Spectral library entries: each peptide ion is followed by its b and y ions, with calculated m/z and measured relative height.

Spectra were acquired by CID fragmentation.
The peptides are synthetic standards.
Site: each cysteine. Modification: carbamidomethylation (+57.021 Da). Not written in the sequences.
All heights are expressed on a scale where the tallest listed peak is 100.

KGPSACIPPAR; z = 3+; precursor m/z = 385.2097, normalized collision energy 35
142.092/1 [b3(2+)],
172.108/1 [y3(2+)],
175.119/3 [y1],
186.124/1 [b2],
220.634/44 [y4(2+)],
221.126/44 [b5(2+)],
246.156/1 [y2],
277.176/3 [y5(2+)],
283.176/1 [b3],
301.142/13 [b6(2+)],
357.192/5 [y6(2+)],
357.684/29 [b7(2+)],
392.710/1 [y7(2+)],
406.210/7 [b8(2+)],
436.226/1 [y8(2+)],
440.262/100 [y4],
441.246/28 [b5],
454.737/1 [b9(2+)],
484.753/2 [y9(2+)],
490.255/1 [b10(2+)],
513.263/34 [y10(2+)],
553.346/3 [y5],
601.276/31 [b6],
713.376/1 [y6],
714.360/17 [b7],
811.413/1 [b8],
871.445/1 [y8]

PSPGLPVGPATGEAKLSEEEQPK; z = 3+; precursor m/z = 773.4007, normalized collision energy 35
244.166/1 [y2],
251.137/1 [y4(2+)],
282.145/1 [b3],
339.166/1 [b4],
372.224/1 [y3],
380.180/1 [y6(2+)],
423.696/1 [y7(2+)],
452.250/8 [b5],
480.238/1 [y8(2+)],
501.267/1 [y4],
544.285/1 [y9(2+)],
549.303/1 [b6],
579.804/3 [y10(2+)],
630.309/1 [y5],
648.372/1 [b7],
672.836/1 [y12(2+)],
680.367/1 [b15(2+)],
705.393/1 [b8],
723.360/1 [y13(2+)],
736.909/1 [b16(2+)],
759.352/1 [y6],
780.425/1 [b17(2+)],
807.404/3 [y15(2+)],
844.946/1 [b18(2+)],
846.384/2 [y7],
873.483/1 [b10],
909.468/1 [b19(2+)],
933.976/100 [y18(2+)],
959.468/2 [y8],
973.989/1 [b20(2+)],
974.531/1 [b11],
990.518/3 [y19(2+)],
1019.029/4 [y20(2+)],
1031.552/1 [b12],
1067.555/27 [y21(2+)],
1086.545/1 [b22(2+)],
1087.563/1 [y9],
1111.071/2 [y22(2+)],
1158.600/1 [y10],
1160.595/1 [b13],
1231.632/1 [b14],
1287.643/1 [y11],
1344.664/1 [y12],
1359.727/1 [b15],
1445.712/1 [y13],
1670.823/1 [y16]

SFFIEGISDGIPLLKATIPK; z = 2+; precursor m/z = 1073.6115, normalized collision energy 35
357.250/7 [y3],
382.176/7 [b3],
458.297/6 [y4],
495.260/6 [b4],
529.334/9 [y5],
547.371/3 [y10(2+)],
624.303/5 [b5],
633.395/3 [y12(2+)],
657.429/15 [y6],
681.324/14 [b6],
733.453/4 [y14(2+)],
770.513/10 [y7],
794.408/29 [b7],
809.448/7 [b15(2+)],
826.485/7 [y16(2+)],
881.440/8 [b8],
883.027/12 [y17(2+)],
883.598/16 [y8],
895.490/15 [b17(2+)],
956.561/22 [y18(2+)],
980.650/100 [y9],
996.467/14 [b9],
1000.559/25 [b19(2+)],
1030.096/27 [y19(2+)],
1053.489/13 [b10],
1093.734/6 [y10],
1150.756/48 [y11],
1166.573/28 [b11],
1263.626/4 [b12],
1265.783/16 [y12],
1352.815/76 [y13],
1376.710/4 [b13],
1465.899/13 [y14],
1489.794/11 [b14],
1522.920/26 [y15],
1617.889/4 [b15],
1651.963/13 [y16],
1688.926/14 [b16],
1789.974/5 [b17],
1903.057/38 [b18],
1912.115/1 [y18],
2000.110/1 [b19]

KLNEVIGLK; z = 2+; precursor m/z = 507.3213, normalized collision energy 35
147.113/4 [y1],
242.186/6 [b2],
243.140/1 [b4(2+)],
260.197/4 [y2],
265.189/1 [y5(2+)],
317.218/20 [y3],
349.216/1 [b6(2+)],
356.229/1 [b3],
377.727/1 [b7(2+)],
386.732/1 [y7(2+)],
430.302/14 [y4],
443.274/1 [y8(2+)],
485.272/5 [b4],
529.371/17 [y5],
584.340/6 [b5],
658.413/12 [y6],
697.424/12 [b6],
754.446/15 [b7],
772.456/95 [y7],
867.530/33 [b8],
885.540/100 [y8]

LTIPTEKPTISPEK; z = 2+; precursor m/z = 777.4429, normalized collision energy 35
215.139/1 [b2],
276.155/1 [y2],
328.223/2 [b3],
373.208/7 [y3],
392.234/1 [b7(2+)],
425.276/1 [b4],
450.263/1 [y8(2+)],
460.240/6 [y4],
491.284/1 [b9(2+)],
514.785/1 [y9(2+)],
526.324/1 [b5],
547.826/1 [b10(2+)],
565.309/2 [y10(2+)],
573.324/1 [y5],
591.342/1 [b11(2+)],
613.835/100 [y11(2+)],
655.366/2 [b6],
670.377/23 [y12(2+)],
674.372/1 [y6],
704.390/1 [b13(2+)],
720.901/2 [y13(2+)],
771.425/10 [y7],
783.461/1 [b7],
880.514/1 [b8],
899.520/8 [y8],
981.562/1 [b9],
1028.562/4 [y9],
1094.646/3 [b10],
1129.610/4 [y10],
1181.678/4 [b11],
1226.663/32 [y11],
1278.730/1 [b12],
1339.747/1 [y12],
1407.773/1 [b13],
1440.794/1 [y13]

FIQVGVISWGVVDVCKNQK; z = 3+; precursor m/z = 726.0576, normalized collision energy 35
259.158/1 [y4(2+)],
261.160/8 [b2],
275.171/1 [y2],
339.174/3 [y5(2+)],
388.708/2 [y6(2+)],
389.214/20 [y3],
389.218/20 [b3],
446.221/3 [y7(2+)],
488.287/11 [b4],
495.755/2 [y8(2+)],
517.309/2 [y4],
545.290/4 [y9(2+)],
545.308/4 [b5],
573.800/4 [y10(2+)],
644.377/8 [b6],
666.840/11 [y11(2+)],
677.340/11 [y5],
710.356/19 [y12(2+)],
757.461/4 [b7],
766.898/32 [y13(2+)],
776.408/2 [y6],
816.432/21 [y14(2+)],
844.493/4 [b8],
844.943/100 [y15(2+)],
891.435/1 [y7],
894.477/67 [y16(2+)],
894.479/67 [b16(2+)],
951.501/10 [b17(2+)],
990.504/2 [y8],
1015.049/3 [y18(2+)],
1030.572/2 [b9],
1087.594/1 [b10],
1089.572/1 [y9],
1146.594/1 [y10],
1186.662/1 [b11],
1400.757/1 [b13]

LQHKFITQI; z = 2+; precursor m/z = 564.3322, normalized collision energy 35
242.150/33 [b2],
254.156/1 [b4(2+)],
260.160/7 [y2],
327.690/1 [b5(2+)],
361.208/24 [y3],
379.209/20 [b3],
384.232/1 [b6(2+)],
443.761/76 [y7(2+)],
474.292/3 [y4],
498.785/100 [b8(2+)],
507.304/39 [b4],
507.790/39 [y8(2+)],
621.361/6 [y5],
654.372/8 [b5],
749.456/24 [y6],
767.456/37 [b6],
868.504/20 [b7],
886.515/83 [y7],
996.562/3 [b8],
1014.573/1 [y8]

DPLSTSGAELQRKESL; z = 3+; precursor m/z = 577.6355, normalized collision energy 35
213.087/4 [b2],
219.134/1 [y2],
316.690/1 [y5(2+)],
326.171/15 [b3],
348.177/1 [y3],
380.719/1 [y6(2+)],
413.203/9 [b4],
437.261/3 [y7(2+)],
476.271/1 [y4],
501.783/2 [y8(2+)],
514.251/2 [b5],
537.301/3 [y9(2+)],
565.812/35 [y10(2+)],
601.283/2 [b6],
609.328/27 [y11(2+)],
628.318/1 [b12(2+)],
632.373/1 [y5],
658.304/1 [b7],
659.852/37 [y12(2+)],
692.365/1 [b13(2+)],
703.368/100 [y13(2+)],
729.341/1 [b8],
756.886/1 [b14(2+)],
759.910/62 [y14(2+)],
760.431/62 [y6],
800.402/4 [b15(2+)],
808.436/1 [y15(2+)],
858.384/1 [b9],
873.515/1 [y7],
971.468/1 [b10],
1002.558/1 [y8],
1073.595/1 [y9],
1099.527/1 [b11],
1130.616/1 [y10],
1217.648/1 [y11]

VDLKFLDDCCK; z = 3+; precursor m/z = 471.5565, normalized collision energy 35
147.113/1 [y1],
215.103/13 [b2],
228.644/1 [b4(2+)],
234.091/1 [y3(2+)],
291.604/1 [y4(2+)],
302.179/1 [b5(2+)],
307.143/1 [y2],
328.187/1 [b3],
349.118/3 [y5(2+)],
358.721/2 [b6(2+)],
405.660/1 [y6(2+)],
416.234/5 [b7(2+)],
456.282/3 [b4],
467.174/1 [y3],
473.748/1 [b8(2+)],
479.194/1 [y7(2+)],
543.241/12 [y8(2+)],
553.763/1 [b9(2+)],
582.201/9 [y4],
599.783/74 [y9(2+)],
603.350/1 [b5],
633.778/1 [b10(2+)],
657.297/100 [y10(2+)],
697.228/8 [y5],
716.434/2 [b6],
810.312/1 [y6],
831.461/1 [b7],
946.488/1 [b8],
957.380/3 [y7],
1106.519/1 [b9]

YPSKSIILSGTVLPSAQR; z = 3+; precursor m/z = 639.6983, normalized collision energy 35
187.611/1 [y3(2+)],
231.127/1 [y4(2+)],
261.123/1 [b2],
279.653/11 [y5(2+)],
282.145/1 [b5(2+)],
303.178/1 [y2],
336.195/5 [y6(2+)],
348.155/1 [b3],
374.215/1 [y3],
385.730/1 [y7(2+)],
395.229/1 [b7(2+)],
436.253/1 [y8(2+)],
451.771/3 [b8(2+)],
461.247/4 [y4],
464.764/1 [y9(2+)],
476.250/1 [b4],
495.287/3 [b9(2+)],
508.280/1 [y10(2+)],
523.798/2 [b10(2+)],
558.299/100 [y5],
563.282/1 [b5],
564.822/1 [y11(2+)],
574.322/6 [b11(2+)],
621.364/4 [y12(2+)],
623.856/25 [b12(2+)],
671.383/92 [y6],
676.366/2 [b6],
680.398/27 [b13(2+)],
721.422/1 [y14(2+)],
728.924/1 [b14(2+)],
770.452/9 [y7],
772.440/2 [b15(2+)],
785.470/1 [y15(2+)],
789.451/5 [b7],
807.959/1 [b16(2+)],
828.986/1 [y16(2+)],
871.500/3 [y8],
877.512/1 [y17(2+)],
902.535/8 [b8],
928.521/2 [y9],
989.567/3 [b9],
1015.553/2 [y10],
1046.588/1 [b10],
1128.637/1 [y11],
1147.636/1 [b11],
1241.721/1 [y12],
1246.704/4 [b12],
1359.788/2 [b13]

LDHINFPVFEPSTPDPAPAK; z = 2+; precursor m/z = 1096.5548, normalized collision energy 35
315.203/3 [y3],
366.177/7 [b3],
386.240/1 [y4],
479.261/7 [b4],
483.293/34 [y5],
555.277/1 [y11(2+)],
593.304/9 [b5],
598.320/1 [y6],
606.806/1 [b10(2+)],
655.332/1 [b11(2+)],
678.346/1 [y13(2+)],
695.372/12 [y7],
698.848/1 [b12(2+)],
726.872/1 [y14(2+)],
740.373/52 [b6],
749.372/1 [b13(2+)],
796.420/3 [y8],
800.406/1 [y15(2+)],
837.425/3 [b7],
855.412/1 [b15(2+)],
857.428/1 [y16(2+)],
883.452/2 [y9],
936.494/12 [b8],
939.457/1 [b17(2+)],
980.505/65 [y10],
982.499/31 [y18(2+)],
987.983/1 [b18(2+)],
1023.502/5 [b19(2+)],
1040.013/2 [y19(2+)],
1083.562/9 [b9],
1109.547/7 [y11],
1212.605/47 [b10],
1256.616/19 [y12],
1309.658/1 [b11],
1355.684/5 [y13],
1396.690/1 [b12],
1452.737/100 [y14],
1497.737/5 [b13],
1594.790/1 [b14],
1599.805/16 [y15],
1709.817/29 [b15],
1713.848/19 [y16],
1806.870/1 [b16],
1826.932/3 [y17],
1877.907/4 [b17],
1974.960/1 [b18]

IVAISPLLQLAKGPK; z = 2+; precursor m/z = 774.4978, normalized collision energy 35
244.166/1 [y2],
284.197/12 [b3],
301.187/8 [y3],
371.235/5 [y7(2+)],
397.281/3 [b4],
427.777/1 [y8(2+)],
429.282/3 [y4],
484.313/5 [b5],
484.319/5 [y9(2+)],
500.319/5 [y5],
532.845/22 [y10(2+)],
576.361/37 [y11(2+)],
581.366/1 [b6],
613.403/7 [y6],
624.408/2 [b12(2+)],
632.903/23 [y12(2+)],
668.422/69 [y13(2+)],
694.450/3 [b7],
717.956/21 [y14(2+)],
741.462/16 [y7],
807.534/2 [b8],
854.546/10 [y8],
935.592/4 [b9],
967.630/4 [y9],
1048.677/3 [b10],
1064.683/100 [y10],
1119.714/4 [b11],
1151.715/77 [y11],
1247.809/3 [b12],
1264.799/8 [y12],
1304.830/2 [b13],
1335.836/13 [y13],
1401.883/1 [b14],
1434.904/1 [y14]

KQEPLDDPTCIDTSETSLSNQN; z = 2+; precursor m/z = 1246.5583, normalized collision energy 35
375.162/4 [y3],
386.203/6 [b3],
462.194/8 [y4],
483.256/1 [b4],
575.278/11 [y5],
596.340/11 [b5],
649.308/1 [b11(2+)],
662.310/15 [y6],
711.367/45 [b6],
757.346/2 [b13(2+)],
763.358/18 [y7],
826.394/100 [b7],
865.383/1 [b15(2+)],
892.401/9 [y8],
915.907/2 [b16(2+)],
923.447/3 [b8],
959.423/2 [b17(2+)],
979.433/15 [y9],
1015.965/12 [b18(2+)],
1024.495/25 [b9],
1059.481/10 [b19(2+)],
1080.480/24 [y10],
1116.502/13 [b20(2+)],
1180.531/74 [b21(2+)],
1184.525/35 [b10],
1195.507/28 [y11],
1297.609/88 [b11],
1308.591/12 [y12],
1412.636/48 [b12],
1468.622/10 [y13],
1513.684/37 [b13],
1569.670/3 [y14],
1600.716/19 [b14],
1666.722/71 [y15],
1729.759/36 [b15],
1781.749/27 [y16],
1830.806/26 [b16],
1896.776/5 [y17],
1917.838/21 [b17]

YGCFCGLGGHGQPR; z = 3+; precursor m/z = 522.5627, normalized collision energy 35
175.119/2 [y1],
221.092/10 [b2],
229.130/1 [y4(2+)],
272.172/6 [y2],
297.659/3 [y5(2+)],
326.170/3 [y6(2+)],
354.680/18 [y7(2+)],
381.123/28 [b3],
400.230/3 [y3],
411.222/4 [y8(2+)],
439.733/24 [y9(2+)],
457.252/11 [y4],
528.191/1 [b4],
555.218/2 [b10(2+)],
593.283/96 [y11(2+)],
651.332/3 [y6],
673.298/97 [y12(2+)],
688.222/2 [b5],
696.285/2 [b13(2+)],
701.809/100 [y13(2+)],
708.354/10 [y7],
745.243/2 [b6],
821.438/1 [y8],
858.327/3 [b7],
878.459/2 [y9],
915.349/1 [b8],
972.370/1 [b9],
1038.490/1 [y10]